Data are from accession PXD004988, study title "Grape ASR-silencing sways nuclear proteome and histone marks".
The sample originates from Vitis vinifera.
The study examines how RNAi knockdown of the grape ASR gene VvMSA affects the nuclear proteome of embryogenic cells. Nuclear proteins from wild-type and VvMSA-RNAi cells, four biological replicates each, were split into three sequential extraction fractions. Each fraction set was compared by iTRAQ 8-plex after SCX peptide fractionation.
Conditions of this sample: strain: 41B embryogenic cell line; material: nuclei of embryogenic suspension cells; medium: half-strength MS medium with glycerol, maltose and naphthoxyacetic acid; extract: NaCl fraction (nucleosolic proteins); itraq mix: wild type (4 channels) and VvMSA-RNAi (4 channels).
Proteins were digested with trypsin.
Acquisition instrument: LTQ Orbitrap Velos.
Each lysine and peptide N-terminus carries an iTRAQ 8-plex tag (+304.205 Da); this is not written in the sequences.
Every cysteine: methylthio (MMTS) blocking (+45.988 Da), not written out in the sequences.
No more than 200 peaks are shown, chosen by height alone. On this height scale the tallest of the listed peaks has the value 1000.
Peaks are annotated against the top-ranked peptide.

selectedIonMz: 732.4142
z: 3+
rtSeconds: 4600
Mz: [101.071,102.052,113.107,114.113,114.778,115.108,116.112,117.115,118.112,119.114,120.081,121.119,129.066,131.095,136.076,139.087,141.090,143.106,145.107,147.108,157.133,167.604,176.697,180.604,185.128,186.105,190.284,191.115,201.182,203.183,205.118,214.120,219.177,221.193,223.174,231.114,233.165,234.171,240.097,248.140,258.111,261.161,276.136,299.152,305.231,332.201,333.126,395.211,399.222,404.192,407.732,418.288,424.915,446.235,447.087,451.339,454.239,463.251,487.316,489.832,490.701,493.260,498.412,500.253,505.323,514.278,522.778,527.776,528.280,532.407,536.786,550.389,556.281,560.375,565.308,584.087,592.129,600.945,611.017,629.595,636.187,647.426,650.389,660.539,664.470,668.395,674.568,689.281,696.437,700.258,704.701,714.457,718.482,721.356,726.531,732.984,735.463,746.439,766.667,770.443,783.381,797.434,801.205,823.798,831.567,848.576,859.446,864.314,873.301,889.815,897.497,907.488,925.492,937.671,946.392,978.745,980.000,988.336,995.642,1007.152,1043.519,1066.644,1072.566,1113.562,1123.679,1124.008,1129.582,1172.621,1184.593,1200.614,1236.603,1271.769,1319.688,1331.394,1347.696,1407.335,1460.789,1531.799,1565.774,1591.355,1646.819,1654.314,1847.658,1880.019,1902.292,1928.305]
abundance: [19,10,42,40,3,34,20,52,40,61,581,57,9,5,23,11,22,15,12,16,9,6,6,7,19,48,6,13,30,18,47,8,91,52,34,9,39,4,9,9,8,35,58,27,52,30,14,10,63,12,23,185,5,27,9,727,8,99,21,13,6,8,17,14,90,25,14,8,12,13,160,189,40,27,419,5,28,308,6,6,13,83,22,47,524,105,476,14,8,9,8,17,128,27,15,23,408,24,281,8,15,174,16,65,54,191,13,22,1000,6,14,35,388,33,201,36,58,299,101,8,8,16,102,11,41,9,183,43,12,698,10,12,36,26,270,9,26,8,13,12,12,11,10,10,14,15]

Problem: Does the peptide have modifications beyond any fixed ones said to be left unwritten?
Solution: No, none.

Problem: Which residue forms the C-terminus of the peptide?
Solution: Lysine, symbol K.

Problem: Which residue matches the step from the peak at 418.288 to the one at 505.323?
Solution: Gap 87.035: serine (S), residue mass 87.032.

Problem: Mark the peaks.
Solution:
y2	550.389
y4	735.463
y5	848.576
y6	995.642
y7	1066.644
y8	1123.679
b1	418.288
b2	505.323
b3	668.395
b4	797.434
b5	925.492
b6	1072.566
b7	1129.582
b8	1200.614
b9	1347.696
b10	1460.789
b11	1531.799
b2-H2O	487.316
b3-H2O	650.389
b5-H2O	907.488
a5	897.497
a8	1172.621
a9	1319.688
int. FGA	276.136
int. AFL	332.201
int. QFGA	404.192
int. FLAN	446.235
imm Q	101.071
imm E	102.052
imm Y	136.076
reporter ion	113.107
reporter ion	114.113
reporter ion	115.108
reporter ion	116.112
reporter ion	117.115
reporter ion	118.112
reporter ion	119.114
reporter ion	121.119

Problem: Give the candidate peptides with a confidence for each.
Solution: LSYEQFGAFLANVK
Probability: 99%